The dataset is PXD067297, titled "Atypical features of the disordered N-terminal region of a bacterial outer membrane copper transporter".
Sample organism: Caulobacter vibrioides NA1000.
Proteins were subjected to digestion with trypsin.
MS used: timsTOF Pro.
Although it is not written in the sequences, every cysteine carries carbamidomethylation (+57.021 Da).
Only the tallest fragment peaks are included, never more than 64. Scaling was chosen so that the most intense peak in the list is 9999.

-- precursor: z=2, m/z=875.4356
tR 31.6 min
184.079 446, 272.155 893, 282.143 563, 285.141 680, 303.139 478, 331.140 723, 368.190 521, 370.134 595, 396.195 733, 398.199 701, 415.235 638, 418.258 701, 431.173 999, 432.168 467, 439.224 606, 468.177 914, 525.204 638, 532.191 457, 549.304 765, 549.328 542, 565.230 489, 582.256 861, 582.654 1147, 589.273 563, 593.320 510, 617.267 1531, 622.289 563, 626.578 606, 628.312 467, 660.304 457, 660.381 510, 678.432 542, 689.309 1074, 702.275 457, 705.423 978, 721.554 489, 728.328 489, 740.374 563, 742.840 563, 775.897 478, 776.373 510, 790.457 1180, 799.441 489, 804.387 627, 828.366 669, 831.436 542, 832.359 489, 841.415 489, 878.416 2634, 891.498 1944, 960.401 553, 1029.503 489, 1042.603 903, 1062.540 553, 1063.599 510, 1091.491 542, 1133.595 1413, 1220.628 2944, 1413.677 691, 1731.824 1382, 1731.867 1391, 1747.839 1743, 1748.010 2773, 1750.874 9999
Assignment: AQACVSAGNTGALMAISK
Confidence: 99%
Modifications: only the fixed ones
Error: +1.0 ppm
Matched intensity: 22%
Bonds covered: 10 of 17
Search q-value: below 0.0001
Protein match: Phosphate acyltransferase (plsX, Q9A8I5)
Position in protein: 99-116
Protein's organism: Caulobacter vibrioides
Specificity: one end was not made by the enzyme
Order not shown by the fragments: A1-Q2, G8-N9, G11-L13, A15-K18
Fragment annotation:
418.258	y4
549.304	y5
790.457	y8
891.498	y9
1062.540	y11
1133.595	y12
1220.628	y13
740.374	y15²⁺
775.897	y16²⁺
431.173	b4
617.267	b6
589.273	a6